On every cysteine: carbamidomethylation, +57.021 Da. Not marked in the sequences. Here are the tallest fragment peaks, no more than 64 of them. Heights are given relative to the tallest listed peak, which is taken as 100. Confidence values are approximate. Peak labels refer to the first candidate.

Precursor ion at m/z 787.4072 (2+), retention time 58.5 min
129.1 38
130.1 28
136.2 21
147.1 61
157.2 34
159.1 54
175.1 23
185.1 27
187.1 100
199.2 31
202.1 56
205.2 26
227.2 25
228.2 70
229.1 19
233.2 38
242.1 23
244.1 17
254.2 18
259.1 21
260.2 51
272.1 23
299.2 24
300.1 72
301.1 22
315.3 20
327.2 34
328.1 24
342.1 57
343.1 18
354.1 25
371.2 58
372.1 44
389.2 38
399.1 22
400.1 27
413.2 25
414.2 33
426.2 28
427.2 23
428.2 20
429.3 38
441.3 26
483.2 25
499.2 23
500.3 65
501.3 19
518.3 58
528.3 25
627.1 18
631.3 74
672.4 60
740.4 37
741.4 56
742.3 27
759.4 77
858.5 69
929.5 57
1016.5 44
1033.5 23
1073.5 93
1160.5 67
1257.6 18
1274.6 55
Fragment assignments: y(1) +K at 147.1; y(2) +I at 260.2; y(3) +E at 389.2; y(4) +E at 518.3; y(5) +L at 631.3; y(6) +Q at 759.4; y(7) +V at 858.5; y(8) +A at 929.5; y(9) +S at 1016.5; y(10) +G at 1073.5; y(11) +S at 1160.5; y(12) +N at 1274.6; b(2) +DA at 187.1; b(3) +I at 300.1; b(4) +N at 414.2; y(1)-H2O at 129.1; y(2)-H2O at 242.1; y(10)-H2O++ at 528.3; y(12)-NH3 at 1257.6; b(5)-H2O at 483.2; b(7)-H2O at 627.1; a(2) at 159.1; a(3) at 272.1
Sequences that fit:
* DAINSGSAVQLEEIK | 0.99
Modified residues: none
Theoretical neutral mass: 1572.7995 Da
Error: +0.2 ppm
Bond coverage: 13 of 14
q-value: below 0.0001
Protein match: Putative virion structural protein 20 (SPN3US_0167, G5DER0)

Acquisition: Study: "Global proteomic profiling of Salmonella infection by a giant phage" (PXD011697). The sample was taken from Salmonella phage SPN3US. Sample details: material: cells; medium: M9CA medium with glucose. Enzyme used for proteolysis: trypsin. The instrument used was Orbitrap Fusion Lumos. Expect fragment mass errors of up to 0.5 m/z.